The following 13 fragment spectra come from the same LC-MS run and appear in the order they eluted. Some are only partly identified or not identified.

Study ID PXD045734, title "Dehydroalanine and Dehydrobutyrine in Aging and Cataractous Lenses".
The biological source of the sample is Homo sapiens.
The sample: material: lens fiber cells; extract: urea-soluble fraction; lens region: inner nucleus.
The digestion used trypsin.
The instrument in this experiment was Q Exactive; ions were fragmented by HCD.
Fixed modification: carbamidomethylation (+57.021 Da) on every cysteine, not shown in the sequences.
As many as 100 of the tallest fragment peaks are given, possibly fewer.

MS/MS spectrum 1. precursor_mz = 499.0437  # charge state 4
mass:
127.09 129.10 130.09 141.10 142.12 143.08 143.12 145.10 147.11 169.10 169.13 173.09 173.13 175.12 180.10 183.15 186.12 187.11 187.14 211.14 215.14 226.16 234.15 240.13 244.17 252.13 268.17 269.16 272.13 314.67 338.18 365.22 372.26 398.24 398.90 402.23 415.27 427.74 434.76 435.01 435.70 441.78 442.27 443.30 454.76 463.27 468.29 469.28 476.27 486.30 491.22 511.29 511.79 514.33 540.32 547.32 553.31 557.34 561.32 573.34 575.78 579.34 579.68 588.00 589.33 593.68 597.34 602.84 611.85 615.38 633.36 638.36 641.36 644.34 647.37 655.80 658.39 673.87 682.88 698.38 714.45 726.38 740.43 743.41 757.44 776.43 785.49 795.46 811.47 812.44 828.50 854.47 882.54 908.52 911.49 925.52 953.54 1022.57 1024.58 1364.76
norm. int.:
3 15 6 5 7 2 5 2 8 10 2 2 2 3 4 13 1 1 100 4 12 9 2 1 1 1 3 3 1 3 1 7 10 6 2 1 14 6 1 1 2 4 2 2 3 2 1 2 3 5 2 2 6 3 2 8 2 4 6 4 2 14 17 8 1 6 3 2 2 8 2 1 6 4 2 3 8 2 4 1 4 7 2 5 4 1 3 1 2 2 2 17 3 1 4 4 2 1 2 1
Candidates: unknown

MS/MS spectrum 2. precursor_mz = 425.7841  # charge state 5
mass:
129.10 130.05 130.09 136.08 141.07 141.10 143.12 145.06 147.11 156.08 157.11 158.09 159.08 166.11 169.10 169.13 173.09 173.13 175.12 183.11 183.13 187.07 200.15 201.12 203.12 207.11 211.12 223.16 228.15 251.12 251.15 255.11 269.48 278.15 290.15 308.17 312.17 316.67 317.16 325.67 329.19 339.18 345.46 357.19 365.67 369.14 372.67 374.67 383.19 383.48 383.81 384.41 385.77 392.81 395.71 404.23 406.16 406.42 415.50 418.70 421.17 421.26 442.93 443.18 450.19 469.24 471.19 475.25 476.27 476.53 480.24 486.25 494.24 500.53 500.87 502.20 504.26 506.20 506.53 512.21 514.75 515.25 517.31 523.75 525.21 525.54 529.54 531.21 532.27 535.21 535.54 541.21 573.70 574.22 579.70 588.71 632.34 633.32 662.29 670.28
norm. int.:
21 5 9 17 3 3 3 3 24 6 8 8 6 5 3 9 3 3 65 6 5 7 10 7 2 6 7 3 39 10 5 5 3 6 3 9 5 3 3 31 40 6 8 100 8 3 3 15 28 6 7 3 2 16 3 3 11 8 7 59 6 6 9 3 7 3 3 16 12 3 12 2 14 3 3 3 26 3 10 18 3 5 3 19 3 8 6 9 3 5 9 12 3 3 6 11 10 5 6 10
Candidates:
#1 RAEFSGECSNLADRGFDR with a calcium ion in place of two protons (+37.947 Da); the site is not settled (0.90)
Peaks accounted for: y1 at 175.12; y2 at 290.15; y4 at 494.24; y5(2+) at 325.67; y6(2+) at 383.19; y7(2+) at 418.70; y8(2+) at 475.25; y9(2+) at 532.27; y13(3+) at 512.21; y14(3+) at 541.21; b2 at 228.15; b3 at 357.19; b4 at 504.26; b10(2+) at 588.71; y1-H2O at 157.11; y1-NH3 at 158.09; y5-H2O(2+) at 316.67; y5-NH3(2+) at 317.16; y6-NH3(2+) at 374.67; y9-NH3(2+) at 523.75; b2-NH3 at 211.12; b3-H2O at 339.18; b4-H2O at 486.25; b10-H2O(2+) at 579.70; a2 at 200.15; a3 at 329.19; internal SG at 145.06; internal AD-CO at 159.08; internal AD at 187.07; internal EFSG at 421.17

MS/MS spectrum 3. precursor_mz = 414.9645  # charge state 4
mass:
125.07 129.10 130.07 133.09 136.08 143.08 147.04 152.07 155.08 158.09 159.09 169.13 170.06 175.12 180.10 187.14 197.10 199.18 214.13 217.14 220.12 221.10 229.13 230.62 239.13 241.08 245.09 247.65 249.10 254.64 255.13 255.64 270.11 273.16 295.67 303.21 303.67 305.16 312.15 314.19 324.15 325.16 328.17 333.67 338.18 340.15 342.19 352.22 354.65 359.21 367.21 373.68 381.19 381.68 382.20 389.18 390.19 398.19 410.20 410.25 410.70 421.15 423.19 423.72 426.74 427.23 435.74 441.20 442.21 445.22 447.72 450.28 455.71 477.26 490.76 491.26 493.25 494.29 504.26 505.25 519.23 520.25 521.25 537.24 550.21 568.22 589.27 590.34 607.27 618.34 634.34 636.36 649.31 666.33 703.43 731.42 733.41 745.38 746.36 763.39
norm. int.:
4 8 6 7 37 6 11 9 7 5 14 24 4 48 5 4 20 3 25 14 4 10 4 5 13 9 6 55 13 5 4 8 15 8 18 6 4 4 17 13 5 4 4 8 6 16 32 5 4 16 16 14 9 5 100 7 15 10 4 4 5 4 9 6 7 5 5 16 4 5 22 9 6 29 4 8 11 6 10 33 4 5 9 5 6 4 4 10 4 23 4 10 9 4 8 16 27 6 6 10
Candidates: none found

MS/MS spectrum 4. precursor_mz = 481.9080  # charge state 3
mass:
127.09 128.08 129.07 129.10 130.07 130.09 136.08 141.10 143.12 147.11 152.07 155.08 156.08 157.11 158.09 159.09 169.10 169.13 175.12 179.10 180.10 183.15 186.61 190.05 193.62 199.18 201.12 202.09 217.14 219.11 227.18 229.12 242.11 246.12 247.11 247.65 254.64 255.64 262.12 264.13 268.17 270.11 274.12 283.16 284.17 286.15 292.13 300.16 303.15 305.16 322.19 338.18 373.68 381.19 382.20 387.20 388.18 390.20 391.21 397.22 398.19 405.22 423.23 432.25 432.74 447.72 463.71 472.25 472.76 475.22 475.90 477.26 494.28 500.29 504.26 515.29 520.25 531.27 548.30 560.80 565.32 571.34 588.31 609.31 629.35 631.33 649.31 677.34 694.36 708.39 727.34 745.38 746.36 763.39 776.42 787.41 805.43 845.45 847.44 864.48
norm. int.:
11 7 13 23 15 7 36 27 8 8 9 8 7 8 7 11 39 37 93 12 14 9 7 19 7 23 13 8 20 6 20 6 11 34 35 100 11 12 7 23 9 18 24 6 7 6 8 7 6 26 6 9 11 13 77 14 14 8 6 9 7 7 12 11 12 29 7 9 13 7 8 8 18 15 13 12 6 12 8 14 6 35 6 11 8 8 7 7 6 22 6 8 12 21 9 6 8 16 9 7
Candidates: no confident match

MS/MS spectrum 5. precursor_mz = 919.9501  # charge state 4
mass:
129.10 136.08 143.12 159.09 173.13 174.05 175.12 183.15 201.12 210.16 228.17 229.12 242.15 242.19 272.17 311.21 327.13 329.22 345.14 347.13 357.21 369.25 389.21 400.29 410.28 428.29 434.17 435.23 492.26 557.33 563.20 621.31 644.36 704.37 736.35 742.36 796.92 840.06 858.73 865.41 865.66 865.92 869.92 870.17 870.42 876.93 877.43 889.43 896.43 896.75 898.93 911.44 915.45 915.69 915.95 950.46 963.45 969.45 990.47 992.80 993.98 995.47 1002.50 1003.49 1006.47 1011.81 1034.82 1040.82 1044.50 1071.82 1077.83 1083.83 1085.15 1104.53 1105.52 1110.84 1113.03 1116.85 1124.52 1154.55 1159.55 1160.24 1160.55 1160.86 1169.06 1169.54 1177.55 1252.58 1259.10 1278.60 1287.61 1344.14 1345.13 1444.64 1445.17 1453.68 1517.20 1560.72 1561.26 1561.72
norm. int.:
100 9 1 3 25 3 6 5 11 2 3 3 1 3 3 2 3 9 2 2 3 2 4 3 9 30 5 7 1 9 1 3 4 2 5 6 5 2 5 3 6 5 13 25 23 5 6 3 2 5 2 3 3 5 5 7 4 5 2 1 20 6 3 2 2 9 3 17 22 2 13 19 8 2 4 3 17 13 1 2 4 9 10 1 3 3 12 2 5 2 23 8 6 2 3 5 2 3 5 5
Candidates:
#1 SLKVESGAW(diox)IGYEHTSFCGQQFILERGEYPR (0.85)
#2 something else (0.15)
Peaks accounted for: y1 at 175.12; y2 at 272.17; y3 at 435.23; y5 at 621.31; y6(2+) at 389.21; y11(2+) at 704.37; y13(2+) at 796.92; y14(2+) at 876.93; y15(2+) at 950.46; y16(2+) at 993.98; y17(2+) at 1044.50; y18(2+) at 1113.03; y18(3+) at 742.36; y19(2+) at 1177.55; y20(2+) at 1259.10; y21(2+) at 1287.61; y21(3+) at 858.73; y22(2+) at 1344.14; y22(3+) at 896.43; y24(3+) at 992.80; y25(2+) at 1517.20; y25(3+) at 1011.81; y26(2+) at 1560.72; y26(3+) at 1040.82; y27(3+) at 1083.83; y28(3+) at 1116.85; y29(3+) at 1159.55; y29(4+) at 869.92; b2 at 201.12; b3 at 329.22; b4 at 428.29; b5 at 557.33; b6 at 644.36; b16(2+) at 889.43; y8-NH3 at 1002.50; y18-NH3(2+) at 1104.53; y21-H2O(2+) at 1278.60; b3-H2O at 311.21; b4-H2O at 410.28; a2 at 173.13; a4 at 400.29; parent-H2O(4+) at 915.45; parent-NH3(4+) at 915.69; internal KV at 228.17; internal VE at 229.12; internal LK at 242.19; internal ESGA at 345.14; internal GAW(diox) at 347.13; internal KVE at 357.21; internal SGAW(diox) at 434.17; Y immonium at 136.08; W immonium at 159.09; y29(4+) isotope at 870.17; y29(4+) 2nd isotope at 870.42; y14(2+) isotope at 877.43; parent-NH3(4+) isotope at 915.95

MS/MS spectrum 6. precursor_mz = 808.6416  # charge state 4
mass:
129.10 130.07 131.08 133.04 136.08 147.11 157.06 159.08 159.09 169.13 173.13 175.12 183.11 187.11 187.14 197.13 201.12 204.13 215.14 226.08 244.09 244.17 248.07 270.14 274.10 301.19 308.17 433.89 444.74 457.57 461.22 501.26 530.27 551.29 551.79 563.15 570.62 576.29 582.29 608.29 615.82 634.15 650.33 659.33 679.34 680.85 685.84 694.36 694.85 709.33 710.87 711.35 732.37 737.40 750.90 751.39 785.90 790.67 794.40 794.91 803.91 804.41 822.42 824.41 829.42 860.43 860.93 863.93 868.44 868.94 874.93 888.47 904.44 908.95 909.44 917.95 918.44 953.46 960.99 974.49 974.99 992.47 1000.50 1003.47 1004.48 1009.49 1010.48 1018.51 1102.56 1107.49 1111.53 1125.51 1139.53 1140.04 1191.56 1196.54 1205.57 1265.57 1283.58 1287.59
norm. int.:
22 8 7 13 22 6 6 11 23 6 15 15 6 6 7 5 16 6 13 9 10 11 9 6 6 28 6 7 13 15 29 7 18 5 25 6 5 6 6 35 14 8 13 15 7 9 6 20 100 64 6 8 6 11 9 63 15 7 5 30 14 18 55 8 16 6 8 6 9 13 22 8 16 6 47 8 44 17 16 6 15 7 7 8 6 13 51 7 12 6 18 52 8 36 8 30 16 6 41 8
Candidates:
#1 RYRLPSN(deam)VDQSALSCSLSADGMLTFCGPK (0.95)
Peaks accounted for: y1 at 147.11; y2 at 244.17; y3 at 301.19; y4 at 461.22; y5 at 608.29; y6 at 709.33; y7 at 822.42; y8 at 953.46; y9 at 1010.48; y10 at 1125.51; y11 at 1196.54; y12 at 1283.58; b7 at 888.47; b7(2+) at 444.74; b9 at 1102.56; b9(2+) at 551.79; b10(2+) at 615.82; b11(2+) at 659.33; b12(2+) at 694.85; b13(2+) at 751.39; b13(3+) at 501.26; b14(2+) at 794.91; b14(3+) at 530.27; b15(2+) at 874.93; b16(2+) at 918.44; b17(2+) at 974.99; b17(3+) at 650.33; b18(2+) at 1018.51; b18(3+) at 679.34; b20(2+) at 1111.53; b21(2+) at 1140.04; b22(2+) at 1205.57; y1-H2O at 129.10; y7-H2O at 804.41; y9-H2O at 992.47; y10-H2O at 1107.49; y12-H2O at 1265.57; b12-H2O(2+) at 685.84; b14-H2O(2+) at 785.90; b16-H2O(2+) at 909.44; b18-H2O(2+) at 1009.49; internal SA-CO at 131.08; internal SA at 159.08; internal LS-CO at 173.13; internal LS-H2O at 183.11; internal LT-CO at 187.14; internal LT-H2O at 197.13; internal LS at 201.12; internal LT at 215.14; internal DQ at 244.09; internal SC at 248.07; internal SAD at 274.10; C(cam) immonium at 133.04; Y immonium at 136.08

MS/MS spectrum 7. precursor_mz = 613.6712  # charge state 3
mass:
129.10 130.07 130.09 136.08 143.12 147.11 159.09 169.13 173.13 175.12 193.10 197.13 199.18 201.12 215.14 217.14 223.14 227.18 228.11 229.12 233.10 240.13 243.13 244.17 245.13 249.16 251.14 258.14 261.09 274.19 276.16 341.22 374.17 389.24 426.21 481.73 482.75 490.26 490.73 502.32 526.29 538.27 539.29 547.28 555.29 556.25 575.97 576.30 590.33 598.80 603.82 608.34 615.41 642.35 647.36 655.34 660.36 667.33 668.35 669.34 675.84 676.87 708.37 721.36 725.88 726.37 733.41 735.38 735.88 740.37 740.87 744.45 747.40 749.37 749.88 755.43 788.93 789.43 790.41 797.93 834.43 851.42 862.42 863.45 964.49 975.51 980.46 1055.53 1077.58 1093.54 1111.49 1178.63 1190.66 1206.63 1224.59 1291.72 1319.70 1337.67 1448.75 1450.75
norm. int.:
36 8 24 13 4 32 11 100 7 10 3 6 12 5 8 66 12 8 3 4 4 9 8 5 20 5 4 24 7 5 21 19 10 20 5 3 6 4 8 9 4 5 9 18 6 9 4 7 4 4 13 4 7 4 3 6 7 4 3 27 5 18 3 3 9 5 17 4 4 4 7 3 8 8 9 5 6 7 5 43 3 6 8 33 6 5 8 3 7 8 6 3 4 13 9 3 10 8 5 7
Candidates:
#1 LMELHRQ(deam)WELLLEK (0.95)
Peaks accounted for: y1 at 147.11; y2 at 276.16; y3 at 389.24; y4 at 502.32; y5 at 615.41; y6 at 744.45; y9(2+) at 608.34; y10(2+) at 676.87; y11(2+) at 733.41; y12(2+) at 797.93; y13(2+) at 863.45; y13(3+) at 575.97; b2 at 245.13; b3 at 374.17; b9 at 1224.59; b10 at 1337.67; b10(2+) at 669.34; b11 at 1450.75; b11(2+) at 725.88; y1-H2O at 129.10; y1-NH3 at 130.09; y2-H2O at 258.14; y10-NH3(2+) at 668.35; y12-H2O(2+) at 788.93; a2 at 217.14; internal LL-CO at 199.18; internal EL-CO at 215.14; internal LL at 227.18; internal ME-CO at 233.10; internal EL at 243.13; internal ME at 261.09; W immonium at 159.09; y13(3+) isotope at 576.30; y12-H2O(2+) isotope at 789.43

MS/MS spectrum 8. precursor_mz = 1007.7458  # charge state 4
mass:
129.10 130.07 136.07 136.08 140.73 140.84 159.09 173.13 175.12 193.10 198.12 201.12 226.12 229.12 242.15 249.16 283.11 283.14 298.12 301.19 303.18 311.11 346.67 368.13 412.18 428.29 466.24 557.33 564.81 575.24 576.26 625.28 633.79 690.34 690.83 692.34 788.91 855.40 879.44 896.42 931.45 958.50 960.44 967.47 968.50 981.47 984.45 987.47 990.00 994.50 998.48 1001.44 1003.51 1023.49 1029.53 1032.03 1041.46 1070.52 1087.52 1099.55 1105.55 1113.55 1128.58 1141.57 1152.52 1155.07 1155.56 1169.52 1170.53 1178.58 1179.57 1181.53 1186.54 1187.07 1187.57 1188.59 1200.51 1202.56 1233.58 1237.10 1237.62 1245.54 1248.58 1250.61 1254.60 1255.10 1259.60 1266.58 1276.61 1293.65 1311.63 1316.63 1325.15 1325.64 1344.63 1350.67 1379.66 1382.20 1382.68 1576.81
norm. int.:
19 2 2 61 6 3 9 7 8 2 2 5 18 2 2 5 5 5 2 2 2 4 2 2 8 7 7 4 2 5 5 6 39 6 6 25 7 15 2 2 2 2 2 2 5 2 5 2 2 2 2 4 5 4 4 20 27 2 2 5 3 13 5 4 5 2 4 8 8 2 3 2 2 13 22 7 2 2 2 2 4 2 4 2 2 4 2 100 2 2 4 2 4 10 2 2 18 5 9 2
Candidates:
#1 SIKVEGGTWAVYERPNFAGYM(ox)YILPQGEYPEYQR (0.99)
Peaks accounted for: y1 at 175.12; y2 at 303.18; y3 at 466.24; y5 at 692.34; y5(2+) at 346.67; y6 at 855.40; y7 at 984.45; y8 at 1041.46; y9 at 1169.52; y10 at 1266.58; y10(2+) at 633.79; y11 at 1379.66; y11(2+) at 690.34; y23(3+) at 967.47; y32(3+) at 1276.61; b2 at 201.12; b4 at 428.29; b5 at 557.33; b9 at 958.50; b10 at 1029.53; b11(2+) at 564.81; b14 at 1576.81; b14(2+) at 788.91; b18(2+) at 1003.51; b19(2+) at 1032.03; b20(2+) at 1113.55; b21(2+) at 1187.07; b23(2+) at 1325.15; y9-H2O(2+) at 576.26; y10-H2O at 1248.58; y10-NH3(2+) at 625.28; b18-H2O(2+) at 994.50; b22-H2O(2+) at 1259.60; b23-NH3(2+) at 1316.63; a2 at 173.13; internal PQ-CO at 198.12; internal PQ at 226.12; internal VE at 229.12; internal YM(ox)-CO at 283.11; internal PQG at 283.14; internal YM(ox) at 311.11; internal GYM(ox) at 368.13; internal PQGE at 412.18; internal PQGEY at 575.24; Y immonium at 136.08; W immonium at 159.09; y11(2+) isotope at 690.83; b21(2+) isotope at 1187.57; b23(2+) isotope at 1325.64

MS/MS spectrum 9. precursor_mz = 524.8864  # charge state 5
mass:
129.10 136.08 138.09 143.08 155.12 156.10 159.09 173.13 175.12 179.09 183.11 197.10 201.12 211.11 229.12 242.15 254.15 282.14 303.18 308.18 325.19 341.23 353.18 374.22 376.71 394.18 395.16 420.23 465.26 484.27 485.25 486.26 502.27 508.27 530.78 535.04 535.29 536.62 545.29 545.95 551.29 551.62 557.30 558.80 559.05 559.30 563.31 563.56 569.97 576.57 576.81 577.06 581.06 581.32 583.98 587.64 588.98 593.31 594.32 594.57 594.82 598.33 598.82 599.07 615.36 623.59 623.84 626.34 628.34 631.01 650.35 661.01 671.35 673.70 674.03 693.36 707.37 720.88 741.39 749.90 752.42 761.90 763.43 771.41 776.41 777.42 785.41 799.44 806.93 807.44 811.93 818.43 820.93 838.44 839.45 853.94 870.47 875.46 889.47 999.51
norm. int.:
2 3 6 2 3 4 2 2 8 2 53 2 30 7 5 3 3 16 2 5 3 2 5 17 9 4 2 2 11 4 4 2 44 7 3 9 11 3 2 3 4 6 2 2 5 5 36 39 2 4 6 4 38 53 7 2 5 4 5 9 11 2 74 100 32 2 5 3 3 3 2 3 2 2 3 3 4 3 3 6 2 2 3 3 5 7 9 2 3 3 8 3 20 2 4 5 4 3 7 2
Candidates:
#1 EVAALRSQLEEGREVLSHLQAQR via the M+1 peak (0.70)
#2 EVAALRSQ(deam)LEEGREVLSHLQAQR (0.30)
Peaks accounted for for the first candidate: y1 at 175.12; y2 at 303.18; y3 at 374.22; y4 at 502.27; y5 at 615.36; y5(2+) at 308.18; y6 at 752.42; y6(2+) at 376.71; y7 at 839.45; y7(2+) at 420.23; y12(3+) at 465.26; y13(3+) at 508.27; y14(3+) at 551.29; y15(3+) at 588.98; b2 at 229.12; b16(3+) at 594.32; y4-NH3 at 485.25; y5-NH3 at 598.33; b2-H2O at 211.11; b3-H2O at 282.14; b4-H2O at 353.18; b8-NH3 at 838.44; a2 at 201.12; internal VAA at 242.15; internal ALR at 341.23; y14(3+) isotope at 551.62

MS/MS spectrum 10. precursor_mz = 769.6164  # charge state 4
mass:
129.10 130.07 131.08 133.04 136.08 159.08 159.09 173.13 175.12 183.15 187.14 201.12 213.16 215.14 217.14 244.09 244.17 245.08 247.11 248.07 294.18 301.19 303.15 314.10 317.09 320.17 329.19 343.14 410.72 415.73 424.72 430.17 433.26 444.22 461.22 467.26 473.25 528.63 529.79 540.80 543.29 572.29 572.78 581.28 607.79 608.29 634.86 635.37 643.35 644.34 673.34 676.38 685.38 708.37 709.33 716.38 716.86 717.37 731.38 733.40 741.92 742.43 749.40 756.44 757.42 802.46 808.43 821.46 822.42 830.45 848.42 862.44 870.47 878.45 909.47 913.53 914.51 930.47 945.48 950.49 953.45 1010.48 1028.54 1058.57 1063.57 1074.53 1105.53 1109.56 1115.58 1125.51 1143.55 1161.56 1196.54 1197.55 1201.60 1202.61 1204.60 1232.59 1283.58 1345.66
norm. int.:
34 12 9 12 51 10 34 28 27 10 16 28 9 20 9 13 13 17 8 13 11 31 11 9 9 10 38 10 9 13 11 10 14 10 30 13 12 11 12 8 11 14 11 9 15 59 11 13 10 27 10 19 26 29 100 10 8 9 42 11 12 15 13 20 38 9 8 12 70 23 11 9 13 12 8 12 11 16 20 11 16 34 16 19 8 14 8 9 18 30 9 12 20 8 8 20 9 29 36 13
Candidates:
#1 YRLPSNVDQ(deam)SALSCSLSADGMLTFCGPK (0.99)
Peaks accounted for: y2 at 244.17; y3 at 301.19; y4 at 461.22; y5 at 608.29; y6 at 709.33; y7 at 822.42; y8 at 953.45; y9 at 1010.48; y10 at 1125.51; y11 at 1196.54; y12 at 1283.58; b2 at 320.17; b3 at 433.26; b6 at 731.38; b7 at 830.45; b7(2+) at 415.73; b8 at 945.48; b8(2+) at 473.25; b9 at 1074.53; b10 at 1161.56; b10(2+) at 581.28; b11 at 1232.59; b12 at 1345.66; b12(2+) at 673.34; b13(2+) at 716.86; y1-H2O at 129.10; b2-NH3 at 303.15; b10-H2O at 1143.55; b11-H2O(2+) at 607.79; a7 at 802.46; a11 at 1204.60; internal SA-CO at 131.08; internal SA at 159.08; internal LS-CO at 173.13; internal LT-CO at 187.14; internal LS at 201.12; internal LT at 215.14; internal ADG at 244.09; internal DQ(deam) at 245.08; internal SC at 248.07; C(cam) immonium at 133.04; Y immonium at 136.08; b13(2+) isotope at 717.37

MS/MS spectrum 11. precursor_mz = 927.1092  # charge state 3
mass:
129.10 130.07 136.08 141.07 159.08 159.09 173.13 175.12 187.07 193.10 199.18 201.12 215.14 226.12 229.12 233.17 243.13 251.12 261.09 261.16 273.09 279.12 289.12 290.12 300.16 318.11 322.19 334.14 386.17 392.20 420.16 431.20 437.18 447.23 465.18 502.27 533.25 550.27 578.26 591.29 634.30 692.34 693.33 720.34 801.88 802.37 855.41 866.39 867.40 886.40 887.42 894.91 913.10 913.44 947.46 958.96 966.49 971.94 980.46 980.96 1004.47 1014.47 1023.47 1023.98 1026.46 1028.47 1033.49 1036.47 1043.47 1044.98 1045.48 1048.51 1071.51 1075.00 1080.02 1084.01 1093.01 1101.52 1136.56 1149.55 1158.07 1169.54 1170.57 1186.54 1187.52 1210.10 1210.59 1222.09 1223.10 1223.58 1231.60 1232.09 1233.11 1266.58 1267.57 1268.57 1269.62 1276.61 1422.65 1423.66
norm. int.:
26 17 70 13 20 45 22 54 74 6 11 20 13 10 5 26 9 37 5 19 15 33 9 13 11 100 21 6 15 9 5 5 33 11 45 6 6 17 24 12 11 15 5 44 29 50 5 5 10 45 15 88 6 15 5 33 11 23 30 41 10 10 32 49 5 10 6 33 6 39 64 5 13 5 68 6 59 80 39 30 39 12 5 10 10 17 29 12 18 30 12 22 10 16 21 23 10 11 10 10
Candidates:
#1 GEMFILEK(carb)GEYPRWNTWSSSYR (0.85)
#2 something else (0.15)
Peaks accounted for: y1 at 175.12; y7 at 886.40; y9 at 1186.54; y11(2+) at 720.34; y12(2+) at 801.88; y13(2+) at 866.39; y14(2+) at 894.91; y15(2+) at 980.46; y16(2+) at 1044.98; y17(2+) at 1101.52; y18(2+) at 1158.07; y19(2+) at 1231.60; b2 at 187.07; b3 at 318.11; b4 at 465.18; b5 at 578.26; b9 at 1048.51; b15(2+) at 947.46; y11-NH3 at 1422.65; y15-NH3(2+) at 971.94; y16-NH3(2+) at 1036.47; y17-NH3(2+) at 1093.01; y18-NH3(2+) at 1149.55; y19-NH3(2+) at 1223.10; b7-H2O at 802.37; b19-NH3(2+) at 1169.54; a2 at 159.08; a3 at 290.12; a4 at 437.18; a5 at 550.27; internal LE-CO at 215.14; internal FI-CO at 233.17; internal LE at 243.13; internal MF-CO at 251.12; internal EM at 261.09; internal FI at 261.16; internal MF at 279.12; internal MFI at 392.20; Y immonium at 136.08; W immonium at 159.09; y15(2+) isotope at 980.96; y16(2+) isotope at 1045.48; y19(2+) isotope at 1232.09; y11-NH3 isotope at 1423.66

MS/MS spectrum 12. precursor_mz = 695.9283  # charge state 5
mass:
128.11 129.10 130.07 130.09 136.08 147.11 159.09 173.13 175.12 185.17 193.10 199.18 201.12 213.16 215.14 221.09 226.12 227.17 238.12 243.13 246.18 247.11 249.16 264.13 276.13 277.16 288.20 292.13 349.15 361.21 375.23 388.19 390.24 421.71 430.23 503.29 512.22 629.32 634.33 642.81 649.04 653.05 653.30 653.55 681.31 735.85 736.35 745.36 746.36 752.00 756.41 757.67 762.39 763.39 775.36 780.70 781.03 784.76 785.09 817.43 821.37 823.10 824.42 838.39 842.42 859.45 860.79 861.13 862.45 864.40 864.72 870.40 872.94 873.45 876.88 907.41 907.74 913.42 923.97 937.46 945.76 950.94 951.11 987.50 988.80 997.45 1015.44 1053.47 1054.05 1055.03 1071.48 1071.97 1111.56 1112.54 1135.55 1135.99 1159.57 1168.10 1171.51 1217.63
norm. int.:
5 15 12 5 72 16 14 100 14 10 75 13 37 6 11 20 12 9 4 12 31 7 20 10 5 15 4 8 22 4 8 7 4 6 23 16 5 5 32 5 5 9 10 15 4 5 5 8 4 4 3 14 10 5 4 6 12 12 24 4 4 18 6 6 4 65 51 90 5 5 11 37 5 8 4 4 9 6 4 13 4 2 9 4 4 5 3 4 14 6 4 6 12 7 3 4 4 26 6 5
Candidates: unidentified

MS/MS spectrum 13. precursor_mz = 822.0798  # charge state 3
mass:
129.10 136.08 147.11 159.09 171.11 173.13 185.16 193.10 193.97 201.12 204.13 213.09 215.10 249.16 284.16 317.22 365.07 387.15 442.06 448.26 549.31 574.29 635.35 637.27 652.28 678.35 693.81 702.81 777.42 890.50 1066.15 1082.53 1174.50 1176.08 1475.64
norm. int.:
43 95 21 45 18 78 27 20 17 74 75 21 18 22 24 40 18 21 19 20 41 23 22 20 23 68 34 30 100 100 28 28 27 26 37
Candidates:
#1 ISTESIQTYEETAVIVETMIGK, carrying a sodium ion in place of a proton (+21.982 Da) at an undetermined site (0.90)
Peaks accounted for: y1 at 147.11; y2 at 204.13; y3 at 317.22; y4 at 448.26; y5 at 549.31; y6 at 678.35; y7 at 777.42; y8 at 890.50; y21(2+) at 1176.08; b2 at 201.12; b13 at 1475.64; y1-H2O at 129.10; b3-H2O at 284.16; a2 at 173.13; internal AV at 171.11; Y immonium at 136.08